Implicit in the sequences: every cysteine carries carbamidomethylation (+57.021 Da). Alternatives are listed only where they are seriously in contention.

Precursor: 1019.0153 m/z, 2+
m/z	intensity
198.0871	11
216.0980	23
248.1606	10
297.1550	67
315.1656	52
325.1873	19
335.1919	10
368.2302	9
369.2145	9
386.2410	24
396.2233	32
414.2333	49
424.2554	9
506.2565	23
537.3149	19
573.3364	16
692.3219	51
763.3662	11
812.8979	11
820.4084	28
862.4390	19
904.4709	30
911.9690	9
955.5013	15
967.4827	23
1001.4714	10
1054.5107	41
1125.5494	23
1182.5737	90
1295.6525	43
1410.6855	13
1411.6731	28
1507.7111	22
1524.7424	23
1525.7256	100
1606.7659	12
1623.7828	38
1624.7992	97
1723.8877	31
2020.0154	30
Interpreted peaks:
198.0871,b3-H2O
216.0980,b3
248.1606,y2
297.1550,b4-H2O
315.1656,b4
335.1919,y3
386.2410,a5
396.2233,b5-H2O
414.2333,b5
506.2565,y5
692.3219,y7
820.4084,y8
967.4827,y9
1054.5107,y10
1125.5494,y11
1182.5737,y12
1295.6525,y13
1410.6855,y14
1507.7111,y15-NH3
1524.7424,y15
1606.7659,y16-NH3
1623.7828,y16
Sequence: GASVVVNDLGASFKGEGNSTK (0.99)
Chemical formula: C86H141N25O32
Intensity explained: 60%
Bond coverage: 15 of 20
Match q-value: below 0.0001
Measured neutral mass: 2036.016 Da
Order not shown by the fragments: G1-S3, G15-E16, G17-N18, T20-K21

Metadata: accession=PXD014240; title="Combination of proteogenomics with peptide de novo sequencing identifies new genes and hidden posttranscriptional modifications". In terms of species, the sample is from Sordaria macrospora. Protease: trypsin.